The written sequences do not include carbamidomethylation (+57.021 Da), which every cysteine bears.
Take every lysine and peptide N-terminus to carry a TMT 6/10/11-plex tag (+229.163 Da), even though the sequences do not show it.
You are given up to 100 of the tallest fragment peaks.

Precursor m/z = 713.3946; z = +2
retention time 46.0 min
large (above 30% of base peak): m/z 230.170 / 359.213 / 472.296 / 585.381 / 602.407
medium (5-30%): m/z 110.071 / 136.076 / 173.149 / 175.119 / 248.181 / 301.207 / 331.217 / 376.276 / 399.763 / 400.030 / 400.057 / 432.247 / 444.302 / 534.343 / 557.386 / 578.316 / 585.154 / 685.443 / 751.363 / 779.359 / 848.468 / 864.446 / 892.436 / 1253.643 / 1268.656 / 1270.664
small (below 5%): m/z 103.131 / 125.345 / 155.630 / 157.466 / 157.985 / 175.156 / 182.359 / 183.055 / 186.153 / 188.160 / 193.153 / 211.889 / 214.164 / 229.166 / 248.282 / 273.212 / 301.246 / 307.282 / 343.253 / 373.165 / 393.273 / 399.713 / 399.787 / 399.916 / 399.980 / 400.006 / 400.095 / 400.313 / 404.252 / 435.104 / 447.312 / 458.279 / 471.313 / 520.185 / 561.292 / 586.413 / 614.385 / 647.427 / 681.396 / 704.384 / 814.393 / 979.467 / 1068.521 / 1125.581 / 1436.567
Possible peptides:
#1 AMEW[Dioxidation]ISAK, probability 0.90
Mods: dioxidation on W4
Matched intensity: 27%
Cleavages seen: 7 of 7
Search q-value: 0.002
Species: Rattus norvegicus
Order not fixed by the main ion series: none
Explained peaks: 376.276 (y(1)), 447.312 (y(2)), 534.343 (y(3)), 647.427 (y(4)), 1125.581 (y(7)), 301.207 (b(1)), 432.247 (b(2)), 561.292 (b(3)), 779.359 (b(4)), 892.436 (b(5)), 979.467 (b(6)), 848.468 (y(5)-NH3), 273.212 (a(1)), 404.252 (a(2)), 751.363 (a(4)), 864.446 (a(5)), 704.384 (parent-H2O^2), 230.170 (tag ion)

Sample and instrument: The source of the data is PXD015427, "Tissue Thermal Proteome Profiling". The material is from Rattus norvegicus. Digestion was done with trypsin. For these measurements the instrument was Q Exactive and fragmentation was done by HCD.